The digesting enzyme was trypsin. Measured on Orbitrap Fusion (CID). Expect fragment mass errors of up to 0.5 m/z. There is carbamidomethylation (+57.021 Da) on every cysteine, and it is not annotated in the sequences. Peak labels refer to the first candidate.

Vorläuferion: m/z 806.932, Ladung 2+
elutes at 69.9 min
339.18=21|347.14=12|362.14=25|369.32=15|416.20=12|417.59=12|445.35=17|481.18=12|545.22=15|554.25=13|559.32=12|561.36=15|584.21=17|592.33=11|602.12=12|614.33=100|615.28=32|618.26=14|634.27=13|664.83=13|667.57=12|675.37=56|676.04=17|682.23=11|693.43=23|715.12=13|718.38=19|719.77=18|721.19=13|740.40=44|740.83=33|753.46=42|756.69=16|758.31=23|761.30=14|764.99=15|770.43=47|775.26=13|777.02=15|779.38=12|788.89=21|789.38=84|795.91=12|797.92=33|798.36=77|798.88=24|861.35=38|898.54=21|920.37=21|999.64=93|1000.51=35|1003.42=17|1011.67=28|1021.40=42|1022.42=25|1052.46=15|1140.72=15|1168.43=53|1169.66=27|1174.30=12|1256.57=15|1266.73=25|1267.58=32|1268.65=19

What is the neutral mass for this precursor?
Mass (neutral) 1611.849 Da, computed as (m/z − 1.00728) × 2.

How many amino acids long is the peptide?
A total of 16 residues.

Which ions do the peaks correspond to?
347.14: y3 +NVD, 614.33: y6 +PGI, 770.43: y7 +R, 898.54: y8 +Q, 1011.67: y9 +I, 1169.66: y11 +SA, 1256.57: y12 +S, 999.64: b10, 1266.73: b13 +PGI, 740.40: b15(2+) +NV, 753.46: y7-NH3, 339.18: b4-H2O, 416.20: a5, 798.36: p-H2O(2+), 615.28: y6 M+1, 1000.51: b10 M+1

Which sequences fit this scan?
SAVVSSAIQRPGINVD
Reliability: confident, 99%

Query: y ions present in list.
y3, y6, y7, y8, y9, y11 and y12.

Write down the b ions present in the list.
b10, b13 and b15.

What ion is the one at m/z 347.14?
The ion y3 gives the peak at m/z 347.14; it corresponds to the last 3 residues (NVD), charge 1+.

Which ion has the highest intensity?
m/z 614.33 represents y6, namely the last 6 residues (PGINVD), charge 1+.